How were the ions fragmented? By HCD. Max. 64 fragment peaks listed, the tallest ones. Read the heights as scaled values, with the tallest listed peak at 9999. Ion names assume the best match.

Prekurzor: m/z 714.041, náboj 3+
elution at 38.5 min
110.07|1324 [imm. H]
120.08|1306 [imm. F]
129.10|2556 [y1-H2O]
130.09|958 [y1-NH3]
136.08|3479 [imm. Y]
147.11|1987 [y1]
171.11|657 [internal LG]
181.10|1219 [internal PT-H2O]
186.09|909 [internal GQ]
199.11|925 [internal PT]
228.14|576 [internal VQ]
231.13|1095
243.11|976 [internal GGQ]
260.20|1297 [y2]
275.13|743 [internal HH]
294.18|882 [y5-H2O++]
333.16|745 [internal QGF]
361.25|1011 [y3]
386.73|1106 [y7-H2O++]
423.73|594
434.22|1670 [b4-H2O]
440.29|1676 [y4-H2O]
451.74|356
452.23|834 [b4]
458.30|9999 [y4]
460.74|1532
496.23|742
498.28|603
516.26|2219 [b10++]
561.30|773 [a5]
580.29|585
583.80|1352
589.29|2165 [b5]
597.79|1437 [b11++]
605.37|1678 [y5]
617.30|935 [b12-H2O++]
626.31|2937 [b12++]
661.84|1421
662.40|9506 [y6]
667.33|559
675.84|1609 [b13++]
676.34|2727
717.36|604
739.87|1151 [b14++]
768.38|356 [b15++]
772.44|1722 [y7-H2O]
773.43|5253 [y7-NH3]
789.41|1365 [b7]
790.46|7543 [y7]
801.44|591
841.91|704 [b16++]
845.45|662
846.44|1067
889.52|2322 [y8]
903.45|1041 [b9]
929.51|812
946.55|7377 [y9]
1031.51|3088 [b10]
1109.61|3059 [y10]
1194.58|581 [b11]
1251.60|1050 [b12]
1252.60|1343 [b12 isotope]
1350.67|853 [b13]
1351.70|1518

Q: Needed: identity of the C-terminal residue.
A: K (lysine).

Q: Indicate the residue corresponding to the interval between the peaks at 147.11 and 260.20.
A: With a residue mass of 113.08, leucine or isoleucine (L/I) matches the gap of 113.09.

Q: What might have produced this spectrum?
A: ADKHHSLGGQYGVQGFPTIK (confidence 99%)

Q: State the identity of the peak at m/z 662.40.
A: m/z 662.40: y6, the last 6 residues (GFPTIK), charge 1+.

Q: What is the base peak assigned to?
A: The ion y4 gives the peak at m/z 458.30; it corresponds to the last 4 residues (PTIK), charge 1+.

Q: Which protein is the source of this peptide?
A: Protein disulfide-isomerase A6 (PDIA6, Q15084), residues 83 to 102.

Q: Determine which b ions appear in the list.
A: b4, b5, b7, b9, b10, b11, b12, b13, b14, b15 and b16.